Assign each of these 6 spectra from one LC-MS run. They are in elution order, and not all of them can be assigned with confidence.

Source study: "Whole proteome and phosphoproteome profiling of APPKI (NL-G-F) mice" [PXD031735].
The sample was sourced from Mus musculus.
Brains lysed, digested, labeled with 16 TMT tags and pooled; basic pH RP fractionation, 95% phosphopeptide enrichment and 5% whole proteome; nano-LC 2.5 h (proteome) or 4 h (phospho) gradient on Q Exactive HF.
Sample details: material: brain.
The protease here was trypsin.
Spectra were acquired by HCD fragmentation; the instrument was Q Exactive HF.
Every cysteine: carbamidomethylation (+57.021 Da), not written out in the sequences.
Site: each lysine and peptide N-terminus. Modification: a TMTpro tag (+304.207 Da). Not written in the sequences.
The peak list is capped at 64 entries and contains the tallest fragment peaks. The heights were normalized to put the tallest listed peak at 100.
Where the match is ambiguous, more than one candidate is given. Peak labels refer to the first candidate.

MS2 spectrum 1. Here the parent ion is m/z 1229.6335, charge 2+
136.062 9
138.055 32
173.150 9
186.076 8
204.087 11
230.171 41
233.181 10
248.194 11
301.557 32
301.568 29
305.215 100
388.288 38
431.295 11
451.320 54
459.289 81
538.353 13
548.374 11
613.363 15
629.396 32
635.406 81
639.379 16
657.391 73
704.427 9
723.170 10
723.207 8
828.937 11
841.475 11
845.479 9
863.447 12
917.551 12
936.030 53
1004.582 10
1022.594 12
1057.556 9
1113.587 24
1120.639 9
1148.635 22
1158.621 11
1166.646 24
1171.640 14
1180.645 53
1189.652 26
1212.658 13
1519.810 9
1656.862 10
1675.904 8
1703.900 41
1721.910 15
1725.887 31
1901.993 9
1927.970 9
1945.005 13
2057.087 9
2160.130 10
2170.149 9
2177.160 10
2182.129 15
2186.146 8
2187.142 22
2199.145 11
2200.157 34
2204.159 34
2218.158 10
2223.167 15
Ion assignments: 305.215 (whole tag) | 459.289 (b2) | 635.406 (y3) | 657.391 (b4) | 451.320 (y1) | 1180.645 (precursor-H3PO4^2) | 1703.900 (y15-H3PO4) | 629.396 (a4) | 1725.887 (b16-H3PO4) | 1113.587 (b9) | 1148.635 (y9-H3PO4) | 639.379 (b4-H2O) | 538.353 (y2) | 1212.658 (b10) | 917.551 (y6-H3PO4) | 863.447 (b16-H3PO4^2) | 431.295 (a2) | 841.475 (b6) | 828.937 (b15^2) | 1656.862 (b15) | 1004.582 (y7-H3PO4) | 704.427 (y4-H3PO4) | 1901.993 (y17-H3PO4) | 1519.810 (y13-H3PO4)
Hits: {"PGPTPSGTNVGSSGRS[Phospho]PSK": "high, 99%"}
Mass error: +0.6 ppm
Share of listed intensity explained: 52%
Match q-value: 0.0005

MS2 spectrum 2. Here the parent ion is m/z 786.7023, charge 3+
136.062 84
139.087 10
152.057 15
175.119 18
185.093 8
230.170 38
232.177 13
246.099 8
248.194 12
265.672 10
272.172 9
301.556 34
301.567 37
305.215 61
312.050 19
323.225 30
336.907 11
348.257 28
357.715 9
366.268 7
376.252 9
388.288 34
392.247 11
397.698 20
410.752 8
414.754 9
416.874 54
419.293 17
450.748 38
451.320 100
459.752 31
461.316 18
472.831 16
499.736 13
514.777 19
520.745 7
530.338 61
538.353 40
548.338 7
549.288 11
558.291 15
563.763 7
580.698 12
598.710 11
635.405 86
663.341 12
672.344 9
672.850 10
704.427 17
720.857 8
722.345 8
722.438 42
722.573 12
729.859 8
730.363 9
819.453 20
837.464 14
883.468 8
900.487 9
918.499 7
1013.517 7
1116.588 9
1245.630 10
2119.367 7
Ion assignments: 451.320 (y1) | 635.405 (y3) | 305.215 (whole tag) | 530.338 (b2-H3PO4) | 538.353 (y2) | 450.748 (b6-H3PO4^2) | 819.453 (y5-H3PO4) | 397.698 (b4-H2O^2) | 514.777 (b7-H3PO4^2) | 461.316 (b1) | 704.427 (y4-H3PO4) | 558.291 (b8-H3PO4^2) | 499.736 (b6^2) | 672.850 (b10-H3PO4^2 iso1) | 265.672 (b2-H3PO4^2) | 672.344 (b10-H3PO4^2) | 900.487 (b6-H3PO4) | 730.363 (b11-H3PO4^2 iso1) | 357.715 (b4-H3PO4^2) | 729.859 (b11-H3PO4^2) | 563.763 (b7^2)
Hits: {"RS[Phospho]PSADQSLDDS[Phospho]PSK": "fairly high, 90%"}
Mass error: +2.2 ppm
Share of listed intensity explained: 43%

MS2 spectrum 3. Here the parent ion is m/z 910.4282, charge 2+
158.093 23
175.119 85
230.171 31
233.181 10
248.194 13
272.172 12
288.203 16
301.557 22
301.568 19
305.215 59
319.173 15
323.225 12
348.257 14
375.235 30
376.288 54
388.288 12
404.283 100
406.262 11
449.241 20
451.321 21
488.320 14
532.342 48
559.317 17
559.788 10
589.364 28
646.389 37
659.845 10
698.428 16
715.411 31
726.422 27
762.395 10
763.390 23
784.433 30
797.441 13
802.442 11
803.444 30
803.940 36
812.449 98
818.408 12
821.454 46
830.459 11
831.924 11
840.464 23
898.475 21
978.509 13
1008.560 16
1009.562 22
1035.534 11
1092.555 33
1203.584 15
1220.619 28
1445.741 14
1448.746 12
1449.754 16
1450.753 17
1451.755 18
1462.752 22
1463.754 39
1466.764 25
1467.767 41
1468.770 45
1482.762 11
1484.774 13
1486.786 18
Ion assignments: 404.283 (b1) | 175.119 (y1) | 305.215 (whole tag) | 376.288 (a1) | 532.342 (b2) | 646.389 (y6) | 715.411 (y7-H3PO4) | 375.235 (y3) | 589.364 (b3) | 726.422 (b4) | 158.093 (y1-NH3) | 840.464 (b5) | 698.428 (a4) | 288.203 (y2) | 488.320 (y4)
Hits: {"VQGHNS[Phospho]S[Phospho]GTLSIR": "medium, 75%", "VQGHNS[Phospho]SGT[Phospho]LSIR": "very low, 25%"}
Positional isomers that this scan does not fully resolve.

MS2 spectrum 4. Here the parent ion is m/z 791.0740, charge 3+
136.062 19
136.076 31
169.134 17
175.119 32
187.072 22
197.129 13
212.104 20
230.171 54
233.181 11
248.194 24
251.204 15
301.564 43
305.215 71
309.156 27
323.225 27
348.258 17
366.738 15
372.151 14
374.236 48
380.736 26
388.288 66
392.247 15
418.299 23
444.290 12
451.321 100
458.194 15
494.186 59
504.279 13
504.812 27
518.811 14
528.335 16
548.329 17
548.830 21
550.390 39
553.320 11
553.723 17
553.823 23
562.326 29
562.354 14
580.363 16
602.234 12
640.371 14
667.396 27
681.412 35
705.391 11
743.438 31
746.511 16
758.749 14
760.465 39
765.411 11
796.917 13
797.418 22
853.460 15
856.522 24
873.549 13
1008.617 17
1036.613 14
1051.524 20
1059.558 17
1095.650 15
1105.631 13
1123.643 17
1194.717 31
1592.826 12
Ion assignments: 305.215 (whole tag) | 760.465 (b4) | 681.412 (y3) | 136.076 (Imm-Y) | 743.438 (b4-NH3) | 562.326 (b7^2) | 380.736 (b4^2) | 856.522 (b5-NH3) | 797.418 (b12-H3PO4^2 iso1) | 1051.524 (y7-H3PO4) | 1008.617 (a6) | 1123.643 (b7) | 1095.650 (a7) | 518.811 (b6^2) | 640.371 (b9^2) | 1036.613 (b6) | 796.917 (b12-H3PO4^2) | 1105.631 (b7-H2O) | 873.549 (b5) | 1592.826 (b12-H3PO4) | 553.320 (b7-H2O^2)
Hits: {"RLGELYSVGES[Phospho]DKET": "high, 98%"}
Mass error: +1.5 ppm
Share of listed intensity explained: 31%
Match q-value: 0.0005

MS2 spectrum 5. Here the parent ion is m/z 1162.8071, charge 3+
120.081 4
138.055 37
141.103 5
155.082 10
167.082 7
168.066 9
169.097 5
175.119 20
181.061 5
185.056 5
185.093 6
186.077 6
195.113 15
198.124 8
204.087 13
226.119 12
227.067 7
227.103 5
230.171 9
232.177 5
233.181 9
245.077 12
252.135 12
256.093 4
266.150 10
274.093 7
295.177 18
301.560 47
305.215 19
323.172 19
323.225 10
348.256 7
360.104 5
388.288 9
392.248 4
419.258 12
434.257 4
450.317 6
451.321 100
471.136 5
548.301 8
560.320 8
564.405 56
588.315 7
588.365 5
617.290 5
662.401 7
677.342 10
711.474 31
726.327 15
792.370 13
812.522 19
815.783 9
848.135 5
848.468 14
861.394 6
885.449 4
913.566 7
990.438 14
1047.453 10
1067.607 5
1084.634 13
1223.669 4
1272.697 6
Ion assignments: 451.321 (y1) | 564.405 (y2) | 711.474 (y3) | 812.522 (y4) | 305.215 (whole tag) | 990.438 (b6-H3PO4) | 1084.634 (y7) | 792.370 (b4) | 419.258 (b1) | 677.342 (b3) | 1047.453 (b7-H3PO4) | 548.301 (b2) | 913.566 (y5) | 861.394 (b5-H3PO4) | 360.104 (internal DED) | 1067.607 (y7-NH3) | 120.081 (Imm-F)
Hits: {"NEEDS[Phospho]EGS[Phospho]SDEDEDEDGVGNTTFLK": "low, 50%", "NEEDS[Phospho]EGSS[Phospho]DEDEDEDGVGNTTFLK": "low, 50%"}
Positional isomers that this scan does not fully resolve.

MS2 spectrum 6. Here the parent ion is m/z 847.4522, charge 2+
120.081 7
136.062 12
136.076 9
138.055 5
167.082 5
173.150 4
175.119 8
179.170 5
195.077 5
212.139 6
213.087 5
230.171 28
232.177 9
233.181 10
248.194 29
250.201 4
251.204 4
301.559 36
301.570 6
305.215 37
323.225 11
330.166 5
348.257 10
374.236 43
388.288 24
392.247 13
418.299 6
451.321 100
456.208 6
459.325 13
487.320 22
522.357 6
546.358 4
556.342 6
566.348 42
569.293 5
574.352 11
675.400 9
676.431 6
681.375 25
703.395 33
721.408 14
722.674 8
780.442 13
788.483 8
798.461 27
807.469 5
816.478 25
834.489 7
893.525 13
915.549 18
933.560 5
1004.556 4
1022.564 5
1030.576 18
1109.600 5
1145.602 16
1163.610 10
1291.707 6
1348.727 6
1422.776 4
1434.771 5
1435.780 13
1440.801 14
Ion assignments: 451.321 (y1) | 566.348 (y2) | 305.215 (whole tag) | 703.395 (b4-H3PO4) | 798.461 (precursor-H3PO4^2) | 681.375 (y3) | 816.478 (b5-H3PO4) | 487.320 (b2-H3PO4) | 1030.576 (b7-H3PO4) | 915.549 (b6-H3PO4) | 1145.602 (b8-H3PO4) | 780.442 (y4) | 893.525 (y5) | 574.352 (b3-H3PO4) | 1109.600 (y7) | 330.166 (internal LSE) | 1022.564 (y6) | 1004.556 (y6-H2O)
Hits: {"S[Phospho]LSELVDDK": "fairly high, 85%", "SLS[Phospho]ELVDDK": "very low, 10%"}
Positional isomers that this scan does not fully resolve.
Mass error: +3.9 ppm
Share of listed intensity explained: 47%